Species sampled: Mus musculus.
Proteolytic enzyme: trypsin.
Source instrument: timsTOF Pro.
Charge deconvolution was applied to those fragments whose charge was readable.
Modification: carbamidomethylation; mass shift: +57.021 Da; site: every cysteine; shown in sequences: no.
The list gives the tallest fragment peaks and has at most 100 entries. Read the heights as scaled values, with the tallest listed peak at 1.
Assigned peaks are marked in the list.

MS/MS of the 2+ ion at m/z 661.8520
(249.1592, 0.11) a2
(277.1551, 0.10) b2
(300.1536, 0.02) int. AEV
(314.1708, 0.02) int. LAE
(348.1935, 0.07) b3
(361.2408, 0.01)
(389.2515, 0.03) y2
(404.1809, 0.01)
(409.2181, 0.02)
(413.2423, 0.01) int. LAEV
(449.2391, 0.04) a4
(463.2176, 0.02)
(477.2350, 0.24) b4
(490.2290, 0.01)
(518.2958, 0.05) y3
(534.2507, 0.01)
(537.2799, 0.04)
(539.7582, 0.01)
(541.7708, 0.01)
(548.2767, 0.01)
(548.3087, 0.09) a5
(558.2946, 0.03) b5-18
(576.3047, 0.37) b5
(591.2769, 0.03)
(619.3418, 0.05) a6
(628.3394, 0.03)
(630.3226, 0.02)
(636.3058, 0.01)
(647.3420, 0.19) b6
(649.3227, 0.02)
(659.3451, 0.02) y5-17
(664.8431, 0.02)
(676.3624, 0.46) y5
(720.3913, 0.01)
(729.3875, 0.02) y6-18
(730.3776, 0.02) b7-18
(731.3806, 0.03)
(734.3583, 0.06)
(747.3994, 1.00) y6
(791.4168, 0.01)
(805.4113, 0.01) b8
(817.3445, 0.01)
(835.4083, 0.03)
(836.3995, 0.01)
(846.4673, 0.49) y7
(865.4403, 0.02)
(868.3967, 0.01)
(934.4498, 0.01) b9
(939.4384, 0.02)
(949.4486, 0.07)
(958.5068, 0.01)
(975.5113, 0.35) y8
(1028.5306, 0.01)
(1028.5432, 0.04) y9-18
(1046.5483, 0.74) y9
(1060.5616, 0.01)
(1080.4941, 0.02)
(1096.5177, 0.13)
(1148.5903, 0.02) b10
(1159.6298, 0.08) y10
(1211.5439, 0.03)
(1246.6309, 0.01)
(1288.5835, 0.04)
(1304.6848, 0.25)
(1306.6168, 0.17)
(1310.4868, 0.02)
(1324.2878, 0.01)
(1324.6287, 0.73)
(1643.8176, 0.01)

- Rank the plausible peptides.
  YLAEVATGEK(+86.04)R (0.85)

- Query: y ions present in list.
  y2, y3, y5, y6, y7, y8, y9 and y10.

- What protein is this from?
  14-3-3 protein gamma (Ywhag, P61982), residues 133 to 143.